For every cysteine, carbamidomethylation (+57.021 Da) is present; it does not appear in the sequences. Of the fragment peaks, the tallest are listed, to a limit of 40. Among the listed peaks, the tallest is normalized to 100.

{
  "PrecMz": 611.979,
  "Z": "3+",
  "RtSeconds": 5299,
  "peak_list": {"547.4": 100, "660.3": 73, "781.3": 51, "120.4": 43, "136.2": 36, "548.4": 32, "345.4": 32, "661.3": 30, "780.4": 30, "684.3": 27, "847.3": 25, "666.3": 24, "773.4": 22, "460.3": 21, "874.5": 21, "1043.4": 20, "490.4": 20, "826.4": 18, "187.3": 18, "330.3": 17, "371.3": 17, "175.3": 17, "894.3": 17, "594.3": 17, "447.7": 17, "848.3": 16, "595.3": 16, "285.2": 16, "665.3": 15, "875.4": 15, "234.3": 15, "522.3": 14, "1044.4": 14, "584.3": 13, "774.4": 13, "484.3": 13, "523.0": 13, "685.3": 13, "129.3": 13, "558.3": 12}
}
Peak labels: 175.3 [y1], 345.4 [y3], 460.3 [y4], 547.4 [y5], 660.3 [y6], 773.4 [y7], 874.5 [y8], 684.3 [b6], 847.3 [b7], 781.3 [b14^2], 666.3 [b6-H2O], 1043.4 [b9-H2O], 522.3 [b9-H2O^2], 136.2 [Imm-Y], 548.4 [y5 13C], 661.3 [y6 13C], 685.3 [b6 13C], 774.4 [y7 13C], 848.3 [b7 13C], 1044.4 [b9-H2O 13C]
First choice: APEEQEYLTLLSDAVR (confidence 99%)
Mods: none | Backbone bonds with an ion: 10 of 15 | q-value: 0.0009 | Order not fixed by the main ion series: A1-E6

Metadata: The sample was obtained from Salmonella phage SPN3US. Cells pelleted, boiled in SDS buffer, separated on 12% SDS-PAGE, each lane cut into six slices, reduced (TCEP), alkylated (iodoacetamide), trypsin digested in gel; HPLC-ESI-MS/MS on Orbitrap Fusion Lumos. Experimental condition: material: cells; medium: M9CA medium with glucose. Cleavage enzyme: trypsin. Acquisition was done on Orbitrap Fusion Lumos. Low-resolution MS/MS; allow 0.5 m/z on fragment masses.